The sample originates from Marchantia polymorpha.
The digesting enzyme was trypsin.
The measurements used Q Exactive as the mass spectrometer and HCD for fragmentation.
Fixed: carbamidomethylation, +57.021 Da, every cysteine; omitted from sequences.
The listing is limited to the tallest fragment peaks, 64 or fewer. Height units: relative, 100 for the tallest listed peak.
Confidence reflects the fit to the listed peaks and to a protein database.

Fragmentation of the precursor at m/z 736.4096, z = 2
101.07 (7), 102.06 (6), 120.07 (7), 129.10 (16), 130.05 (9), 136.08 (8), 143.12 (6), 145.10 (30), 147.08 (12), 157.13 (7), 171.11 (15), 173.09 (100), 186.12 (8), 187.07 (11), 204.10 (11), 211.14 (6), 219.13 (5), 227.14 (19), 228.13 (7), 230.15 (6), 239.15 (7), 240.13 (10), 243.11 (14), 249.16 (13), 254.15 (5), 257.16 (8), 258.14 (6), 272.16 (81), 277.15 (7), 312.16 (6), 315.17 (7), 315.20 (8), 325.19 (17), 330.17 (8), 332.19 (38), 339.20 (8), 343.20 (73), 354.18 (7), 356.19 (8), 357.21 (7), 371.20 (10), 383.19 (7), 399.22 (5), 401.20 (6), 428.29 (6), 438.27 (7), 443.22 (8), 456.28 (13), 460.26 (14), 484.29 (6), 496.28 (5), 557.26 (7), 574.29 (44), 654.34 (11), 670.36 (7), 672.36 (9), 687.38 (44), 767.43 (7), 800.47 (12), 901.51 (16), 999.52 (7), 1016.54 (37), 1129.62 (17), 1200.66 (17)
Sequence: TAVAIDTILNQKGQ
Probability correct: 99%
Next best: none close
Calculated monoisotopic mass: 1470.8042 Da
Intensity explained: 83%
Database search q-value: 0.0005
From protein: ATP synthase subunit alpha, chloroplastic (atpA, P06283)
Organism: Marchantia polymorpha
Precursor neutral mass: 1470.805 Da
Peptide ends: one end was not made by the enzyme
Fragment ions: y1 (147.08), y2 (204.10), y3 (332.19), y4 (460.26), y5 (574.29), y6 (687.38), y7 (800.47), y8 (901.51), y9 (1016.54), y10 (1129.62), y11 (1200.66), b2 (173.09), b3 (272.16), b4 (343.20), b5 (456.28), b7 (672.36), y1-NH3 (130.05), y2-NH3 (187.07), y3-NH3 (315.17), y4-NH3 (443.22), y5-NH3 (557.26), y6-NH3 (670.36), y9-NH3 (999.52), b3-H2O (254.15), b4-H2O (325.19), b5-H2O (438.27), b7-H2O (654.34), b8-H2O (767.43), a2 (145.10), a4 (315.20), a5 (428.29), internal AV-CO (143.12), internal AV (171.11), internal KG (186.12), internal LN (228.13), internal NQ (243.11), internal QK (257.16), internal IDT-H2O (312.16), internal IDT (330.17), internal LNQ (356.19), internal NQK (371.20), internal VAID (399.22), internal AIDT (401.20), internal LNQK (484.29), Imm-Q (101.07)